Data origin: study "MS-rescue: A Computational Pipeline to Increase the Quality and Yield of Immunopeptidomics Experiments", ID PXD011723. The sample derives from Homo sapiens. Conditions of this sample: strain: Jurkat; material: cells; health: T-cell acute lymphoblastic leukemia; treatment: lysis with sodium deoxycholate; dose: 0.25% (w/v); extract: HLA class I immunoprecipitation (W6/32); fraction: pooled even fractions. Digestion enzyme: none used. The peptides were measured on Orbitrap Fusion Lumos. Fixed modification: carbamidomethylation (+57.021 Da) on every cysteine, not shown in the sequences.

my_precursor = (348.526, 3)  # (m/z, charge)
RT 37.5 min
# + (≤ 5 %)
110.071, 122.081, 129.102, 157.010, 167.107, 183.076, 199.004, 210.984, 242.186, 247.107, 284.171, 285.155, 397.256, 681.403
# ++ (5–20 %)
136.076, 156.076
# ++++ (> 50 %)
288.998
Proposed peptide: AQYGNILKH, confident, 99%
Modifications: none | Chemical formula: C47H74N14O13 | Monoisotopic mass: 1042.5560 Da | Backbone bonds with an ion: 4 of 8 | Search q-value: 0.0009 | Protein: Nucleoporin NUP35 (NUP35, Q8NFH5) | Position in protein: 194-202 | Organism: Homo sapiens | Residues the ladder does not order: A1-Y3, G4-I6
Labelled peaks:
110.071 → H immonium
136.076 → Y immonium
156.076 → y1
183.076 → b2-NH3
284.171 → y2
397.256 → y3
681.403 → y6